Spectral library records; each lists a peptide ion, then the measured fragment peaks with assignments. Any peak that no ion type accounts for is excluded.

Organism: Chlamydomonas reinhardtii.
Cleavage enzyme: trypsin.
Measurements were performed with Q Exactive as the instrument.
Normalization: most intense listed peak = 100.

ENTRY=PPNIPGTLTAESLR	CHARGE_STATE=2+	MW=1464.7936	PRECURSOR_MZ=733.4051
# Ion m/z;RelativeIntensity;annotation
1368.747;6;y13
1178.608;12;b12
1157.663;20;y11
1044.564;100;y10
789.447;20;y7
684.887;21;y13^2+
522.788;19;y10^2+
513.780;22;y10-H2O^2+
504.279;10;y4
375.236;14;y3
$$$$
Probability correct: 99%